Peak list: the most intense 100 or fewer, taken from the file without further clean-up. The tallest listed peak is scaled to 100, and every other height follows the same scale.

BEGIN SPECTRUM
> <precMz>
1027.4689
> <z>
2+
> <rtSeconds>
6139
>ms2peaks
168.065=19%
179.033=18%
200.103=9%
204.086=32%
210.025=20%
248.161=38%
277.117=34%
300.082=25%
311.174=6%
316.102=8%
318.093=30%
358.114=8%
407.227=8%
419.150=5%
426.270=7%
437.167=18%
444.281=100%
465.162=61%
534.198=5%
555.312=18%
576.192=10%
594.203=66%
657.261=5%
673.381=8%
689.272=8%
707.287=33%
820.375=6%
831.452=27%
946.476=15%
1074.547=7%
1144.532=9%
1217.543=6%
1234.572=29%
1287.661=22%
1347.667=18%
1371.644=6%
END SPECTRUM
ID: (fo)-SSDFELLC(cam)QDGTTQPVTK
Conf.: 85%
Elemental formula: C86H136N22O34S
Mass error: -3.8 ppm
Matched intensity: 76%
Precursor neutral mass: 2052.923 Da
Interpreted peaks:
m/z 248.161: y2
m/z 277.117: int FE
m/z 300.082: b3-H2O
m/z 318.093: b3
m/z 426.270: y4-H2O
m/z 437.167: a4
m/z 444.281: y4
m/z 465.162: b4
m/z 555.312: y5-NH3
m/z 576.192: b5-H2O
m/z 594.203: b5
m/z 673.381: y6
m/z 689.272: b6-H2O
m/z 707.287: b6
m/z 820.375: b7
m/z 831.452: y8
m/z 946.476: y9
m/z 1074.547: y10
m/z 1217.543: y11-NH3
m/z 1234.572: y11
m/z 1347.667: y12

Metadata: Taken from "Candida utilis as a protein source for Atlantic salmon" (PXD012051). The biological material was derived from Salmo salar. Sample conditions: material: blood plasma. Protease: trypsin. Acquisition instrument: Q Exactive.